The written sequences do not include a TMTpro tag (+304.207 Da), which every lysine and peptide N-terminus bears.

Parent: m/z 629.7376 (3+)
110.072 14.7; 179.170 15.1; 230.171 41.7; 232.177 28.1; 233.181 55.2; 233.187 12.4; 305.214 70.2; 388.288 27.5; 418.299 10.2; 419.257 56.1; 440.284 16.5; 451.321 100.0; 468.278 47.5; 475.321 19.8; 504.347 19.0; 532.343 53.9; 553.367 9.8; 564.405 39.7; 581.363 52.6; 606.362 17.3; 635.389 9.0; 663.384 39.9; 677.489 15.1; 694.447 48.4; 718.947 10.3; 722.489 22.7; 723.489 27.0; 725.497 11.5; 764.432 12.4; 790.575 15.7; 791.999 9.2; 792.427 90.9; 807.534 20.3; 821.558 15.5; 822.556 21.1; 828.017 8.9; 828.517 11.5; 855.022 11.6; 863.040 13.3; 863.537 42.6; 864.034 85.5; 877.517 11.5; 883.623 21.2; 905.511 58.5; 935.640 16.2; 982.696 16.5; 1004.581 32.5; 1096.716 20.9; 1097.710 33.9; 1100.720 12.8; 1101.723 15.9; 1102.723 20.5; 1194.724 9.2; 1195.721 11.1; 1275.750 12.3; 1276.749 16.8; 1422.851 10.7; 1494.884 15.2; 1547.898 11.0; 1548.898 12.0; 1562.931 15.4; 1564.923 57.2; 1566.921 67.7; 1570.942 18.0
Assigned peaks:
305.214	tag ion
419.257	b1
451.321	y1
504.347	a2
532.343	b2
635.389	a3
663.384	b3
718.947	b7++
764.432	a4
792.427	b4
877.517	a5
883.623	y2
905.511	b5
982.696	y3
1004.581	b6
Possible peptides:
* NLMEIVKK, near certain
Calculated monoisotopic mass: 1886.1845 Da
Share of listed intensity explained: 34%
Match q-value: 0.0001
Precursor neutral mass: 1886.191 Da
Stretches of unproven order: none

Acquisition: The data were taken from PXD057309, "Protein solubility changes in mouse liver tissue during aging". Sampled organism(s): Mus musculus. Protease used: trypsin. Fragmentation: HCD; instrument: Orbitrap Exploris 480.